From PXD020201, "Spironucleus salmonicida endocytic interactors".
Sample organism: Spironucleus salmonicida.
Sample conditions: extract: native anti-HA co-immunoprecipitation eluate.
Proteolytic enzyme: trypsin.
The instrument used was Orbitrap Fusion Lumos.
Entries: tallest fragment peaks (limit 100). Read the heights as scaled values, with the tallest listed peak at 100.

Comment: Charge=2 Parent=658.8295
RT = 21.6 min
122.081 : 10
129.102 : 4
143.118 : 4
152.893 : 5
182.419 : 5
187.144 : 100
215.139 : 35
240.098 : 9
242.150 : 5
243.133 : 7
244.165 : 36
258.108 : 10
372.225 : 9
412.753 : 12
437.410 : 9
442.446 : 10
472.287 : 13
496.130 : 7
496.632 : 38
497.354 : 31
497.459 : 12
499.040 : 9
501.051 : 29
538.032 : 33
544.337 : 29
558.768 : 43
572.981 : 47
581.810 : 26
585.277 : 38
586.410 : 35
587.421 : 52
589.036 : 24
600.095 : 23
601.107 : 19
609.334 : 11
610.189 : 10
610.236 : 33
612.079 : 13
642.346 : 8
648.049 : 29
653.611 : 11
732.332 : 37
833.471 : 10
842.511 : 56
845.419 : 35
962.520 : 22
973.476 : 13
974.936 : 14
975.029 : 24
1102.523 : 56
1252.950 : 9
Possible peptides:
1) TIEQLNENMPK (confidence 99%)
Theoretical neutral mass: 1315.6442 Da | Intensity explained: 27% | Bond coverage: 5 of 10 | From protein: Pyruvate-flavodoxin oxidoreductase 3 (SS50377_15961, K7REL0) | Species: Spironucleus salmonicida | Neutral mass: 1315.644 Da
Explained peaks:
mz,ion
244.165,y2
732.332,y6
845.419,y7
973.476,y8
1102.523,y9
215.139,b2
129.102,y1-H2O
187.144,a2